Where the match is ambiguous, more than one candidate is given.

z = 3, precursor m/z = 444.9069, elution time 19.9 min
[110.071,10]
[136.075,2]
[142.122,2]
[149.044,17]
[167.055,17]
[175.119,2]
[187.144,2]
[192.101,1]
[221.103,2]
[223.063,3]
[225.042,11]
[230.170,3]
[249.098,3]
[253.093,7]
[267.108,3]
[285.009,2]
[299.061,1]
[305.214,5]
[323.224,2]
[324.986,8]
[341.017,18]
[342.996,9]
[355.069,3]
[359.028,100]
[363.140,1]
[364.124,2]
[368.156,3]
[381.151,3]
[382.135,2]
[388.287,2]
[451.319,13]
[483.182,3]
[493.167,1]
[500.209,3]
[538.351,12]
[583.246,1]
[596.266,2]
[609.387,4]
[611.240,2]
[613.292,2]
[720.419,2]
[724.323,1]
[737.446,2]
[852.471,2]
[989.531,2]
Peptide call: LTEHDQASK(tmtpro) - 99%
Elemental formula: C50[13C]7H94N14[15N]2O20; Error: -1.3 ppm; Bond coverage: 6 of 8; Taxon: Mus musculus; Measured neutral mass: 1331.699 Da
Interpreted peaks:
mz,ion
451.319,y(1)
538.351,y(2)
609.387,y(3)
737.446,y(4)
852.471,y(5)
989.531,y(6)
596.266,b(5)
724.323,b(6)
720.419,y(4)-NH3
187.144,a(2)
110.071,immonium H
305.214,cleaved tag

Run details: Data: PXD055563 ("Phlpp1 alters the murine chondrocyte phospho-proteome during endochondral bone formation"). The biological material was derived from Mus musculus. Experimental condition: material: chondrocytes; extract: total protein (unenriched); fraction: 10. Digestion was done with trypsin. Data were collected on Orbitrap Fusion Lumos.